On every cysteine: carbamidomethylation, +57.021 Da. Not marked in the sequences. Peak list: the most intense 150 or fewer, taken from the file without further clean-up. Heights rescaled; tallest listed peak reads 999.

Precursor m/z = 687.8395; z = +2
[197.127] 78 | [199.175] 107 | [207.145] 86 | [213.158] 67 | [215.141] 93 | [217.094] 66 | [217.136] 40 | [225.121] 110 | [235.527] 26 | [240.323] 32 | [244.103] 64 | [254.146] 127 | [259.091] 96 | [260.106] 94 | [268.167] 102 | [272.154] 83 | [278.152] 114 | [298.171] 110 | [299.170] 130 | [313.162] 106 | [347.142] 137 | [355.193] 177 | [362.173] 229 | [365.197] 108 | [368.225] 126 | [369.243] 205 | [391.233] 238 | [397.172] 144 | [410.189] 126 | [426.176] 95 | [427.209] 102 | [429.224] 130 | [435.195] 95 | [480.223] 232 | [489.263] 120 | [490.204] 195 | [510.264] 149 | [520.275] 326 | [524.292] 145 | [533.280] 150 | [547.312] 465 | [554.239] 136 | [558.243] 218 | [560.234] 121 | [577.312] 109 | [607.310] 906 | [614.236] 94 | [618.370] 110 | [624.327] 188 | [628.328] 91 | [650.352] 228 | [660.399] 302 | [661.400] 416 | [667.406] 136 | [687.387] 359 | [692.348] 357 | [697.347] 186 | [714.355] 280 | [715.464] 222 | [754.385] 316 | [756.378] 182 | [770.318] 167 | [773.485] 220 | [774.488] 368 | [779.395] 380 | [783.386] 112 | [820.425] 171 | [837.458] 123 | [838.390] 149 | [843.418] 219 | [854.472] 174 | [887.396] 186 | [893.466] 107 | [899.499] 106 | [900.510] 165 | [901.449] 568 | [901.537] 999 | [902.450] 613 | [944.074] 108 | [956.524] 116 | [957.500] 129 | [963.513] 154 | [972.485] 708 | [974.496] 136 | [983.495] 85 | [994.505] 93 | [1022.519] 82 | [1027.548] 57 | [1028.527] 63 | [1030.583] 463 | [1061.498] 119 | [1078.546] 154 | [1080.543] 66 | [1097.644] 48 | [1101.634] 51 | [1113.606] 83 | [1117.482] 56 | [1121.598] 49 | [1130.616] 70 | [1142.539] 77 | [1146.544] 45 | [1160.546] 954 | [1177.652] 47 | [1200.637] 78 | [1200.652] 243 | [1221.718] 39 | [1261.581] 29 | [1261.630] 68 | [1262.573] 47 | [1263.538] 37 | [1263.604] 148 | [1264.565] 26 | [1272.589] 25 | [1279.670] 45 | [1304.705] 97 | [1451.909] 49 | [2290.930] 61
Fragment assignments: 197.127 (b2-H2O), 215.141 (b2), 254.146 (b3-H2O), 260.106 (internal GMA), 278.152 (y2), 391.233 (y3), 520.275 (y4), 607.310 (y5), 754.385 (y6), 901.449 (y7), 902.450 (y7 M+1), 972.485 (y8), 1142.539 (y10-H2O), 1160.546 (y10), 1261.581 (y11)
Peptide: ITGMAFFSELMK
Match confidence: firm
Not ruled out: none
Monoisotopic mass: 1373.6723 Da
Mass error: -5.7 ppm
Bonds covered: 9 of 11
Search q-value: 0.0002
Observed mass: 1373.664 Da

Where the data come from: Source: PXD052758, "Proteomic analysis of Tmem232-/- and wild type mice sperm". The sample is from Mus musculus. The study asks how loss of the transmembrane protein TMEM232 causes immotile, malformed sperm and male infertility in mice. Sperm from caudal epididymides of three Tmem232 knockout and three wild-type adult mice were compared by TMT-labelled quantitative proteomics. Experimental condition: material: sperm from caudal epididymis; time: 8 weeks old; multiplexed genotypes: Tmem232 knockout and wild type. Digestion was done with trypsin. The mass spectrometer used for acquisition was timsTOF Pro. Fragment peaks have been charge-reduced to 1+ wherever their charge could be determined.